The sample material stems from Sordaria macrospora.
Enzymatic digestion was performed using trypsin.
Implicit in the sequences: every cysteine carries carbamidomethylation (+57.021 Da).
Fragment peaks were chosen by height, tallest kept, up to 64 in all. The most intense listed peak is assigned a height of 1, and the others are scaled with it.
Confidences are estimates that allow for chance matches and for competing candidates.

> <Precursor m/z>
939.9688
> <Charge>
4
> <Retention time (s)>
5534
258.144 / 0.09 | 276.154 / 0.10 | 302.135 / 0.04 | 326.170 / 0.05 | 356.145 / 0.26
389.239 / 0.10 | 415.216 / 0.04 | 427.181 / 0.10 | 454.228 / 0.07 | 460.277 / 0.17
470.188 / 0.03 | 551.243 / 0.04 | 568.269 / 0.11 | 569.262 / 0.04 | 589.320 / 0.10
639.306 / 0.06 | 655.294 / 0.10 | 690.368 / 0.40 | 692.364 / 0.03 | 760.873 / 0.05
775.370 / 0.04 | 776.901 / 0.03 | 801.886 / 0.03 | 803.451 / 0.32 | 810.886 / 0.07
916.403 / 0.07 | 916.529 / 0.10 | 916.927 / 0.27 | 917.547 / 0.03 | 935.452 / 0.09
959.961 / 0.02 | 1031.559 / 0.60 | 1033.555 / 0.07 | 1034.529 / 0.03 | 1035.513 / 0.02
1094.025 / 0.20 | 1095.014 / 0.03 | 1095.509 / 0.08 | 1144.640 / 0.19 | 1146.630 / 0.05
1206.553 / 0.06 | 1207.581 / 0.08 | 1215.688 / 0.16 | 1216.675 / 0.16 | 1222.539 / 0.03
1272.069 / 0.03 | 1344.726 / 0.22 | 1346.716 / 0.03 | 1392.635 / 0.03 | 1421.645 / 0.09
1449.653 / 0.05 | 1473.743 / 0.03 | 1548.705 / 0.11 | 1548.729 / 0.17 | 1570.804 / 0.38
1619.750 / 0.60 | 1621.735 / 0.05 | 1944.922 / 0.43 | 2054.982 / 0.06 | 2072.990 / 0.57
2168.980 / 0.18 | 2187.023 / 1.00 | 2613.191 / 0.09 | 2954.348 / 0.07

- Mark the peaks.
  276.154 = y2 +EK, 389.239 = y3 +I, 460.277 = y4 +A, 589.320 = y5 +E, 690.368 = y6 +T, 803.451 = y7 +I, 916.529 = y8 +L, 1031.559 = y9 +D, 1144.640 = y10 +L, 1215.688 = y11 +A, 1344.726 = y12 +E, 1473.743 = y13 +E, 1570.804 = y14 +P, 692.364 = b6, 935.452 = b9 +AGN(+0.98), 1034.529 = b10 +V, 1206.553 = b12 +GD, 1392.635 = b14 +EG, 1449.653 = b15 +G, 1548.729 = b16 +V, 1619.750 = b17 +A, 1944.922 = b20 +PDI, 2072.990 = b21 +Q, 2187.023 = b22 +N, 1094.025 = b22^2, 2613.191 = b26, 2954.348 = b29 +LDL, 258.144 = y2-18, 776.901 = y14-18^2, 801.886 = b17-17^2, 2054.982 = b21-18, 2168.980 = b22-18, 302.135 = internal TEA, 326.170 = internal PDI, 356.145 = internal PEE, 415.216 = internal ITEA, 427.181 = internal PEEA, 454.228 = internal PDIQ, 470.188 = internal NPEE, 568.269 = internal PDIQN, 655.294 = internal PEEALD

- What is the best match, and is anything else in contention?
  KKYGQSAGN(+0.98)VGDEGGVAPDIQNPEEALDLITEAIEK
Confidence: probable, 90%